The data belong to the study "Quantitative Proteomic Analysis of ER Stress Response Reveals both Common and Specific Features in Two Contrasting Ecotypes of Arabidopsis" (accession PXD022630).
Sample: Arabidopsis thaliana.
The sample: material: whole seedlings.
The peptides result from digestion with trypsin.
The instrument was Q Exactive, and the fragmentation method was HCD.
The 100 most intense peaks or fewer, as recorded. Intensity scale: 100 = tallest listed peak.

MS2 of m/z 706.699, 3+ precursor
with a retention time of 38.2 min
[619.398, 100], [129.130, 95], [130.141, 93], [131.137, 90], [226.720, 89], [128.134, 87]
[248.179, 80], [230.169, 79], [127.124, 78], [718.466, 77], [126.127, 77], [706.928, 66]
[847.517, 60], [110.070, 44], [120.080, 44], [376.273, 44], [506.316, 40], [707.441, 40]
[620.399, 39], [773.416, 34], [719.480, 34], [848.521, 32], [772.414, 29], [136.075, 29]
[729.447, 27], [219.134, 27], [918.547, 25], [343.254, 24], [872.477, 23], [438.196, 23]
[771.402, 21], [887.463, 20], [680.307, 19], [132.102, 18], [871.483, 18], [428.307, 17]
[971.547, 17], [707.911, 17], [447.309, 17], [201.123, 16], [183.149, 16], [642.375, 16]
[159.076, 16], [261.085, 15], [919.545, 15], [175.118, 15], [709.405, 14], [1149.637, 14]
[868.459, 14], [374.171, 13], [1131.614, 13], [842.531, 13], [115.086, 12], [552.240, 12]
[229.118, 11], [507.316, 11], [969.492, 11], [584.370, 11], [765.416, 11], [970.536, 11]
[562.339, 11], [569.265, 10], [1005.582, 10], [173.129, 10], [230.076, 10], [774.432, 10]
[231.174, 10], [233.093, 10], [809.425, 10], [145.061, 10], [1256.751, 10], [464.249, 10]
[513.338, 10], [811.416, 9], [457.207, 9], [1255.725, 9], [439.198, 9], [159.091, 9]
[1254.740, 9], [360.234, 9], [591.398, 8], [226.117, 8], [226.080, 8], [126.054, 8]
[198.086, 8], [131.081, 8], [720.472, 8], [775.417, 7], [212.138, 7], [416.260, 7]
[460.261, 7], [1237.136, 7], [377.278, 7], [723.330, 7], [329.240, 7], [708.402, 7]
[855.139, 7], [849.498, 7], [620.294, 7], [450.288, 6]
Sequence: [+229.1629]-LYLVEASGSPPQDNQASL (confident)
Mods: a TMT 6/10/11-plex tag on the N-terminus
Monoisotopic mass: 2117.0844 Da
Matched intensity: 53%
Cleavages seen: 10 of 17
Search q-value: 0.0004
Observed mass: 2117.075 Da
Marked peaks:
  132.102 y1+
  219.134 y2+
  343.254 b1+
  506.316 b2+
  619.398 b3+
  718.466 b4+
  847.517 b5+
  918.547 b6+
  1005.582 b7+
  1149.637 b9+
  201.123 y2-H2O+
  1131.614 b9-H2O+
  591.398 a3+
  438.196 int PPQD
  552.240 int PPQDN
  680.307 int PPQDNQ
  136.075 Y immonium
  230.169 cleaved tag
  126.127 tag reporter
  127.124 tag reporter
  128.134 tag reporter
  129.130 tag reporter
  130.141 tag reporter
  131.137 tag reporter
  231.174 cleaved tag isotope
  439.198 int PPQD isotope
  507.316 b2+ isotope
  620.399 b3+ isotope
  719.480 b4+ isotope
  720.472 b4+ 2nd isotope
  848.521 b5+ isotope
  919.545 b6+ isotope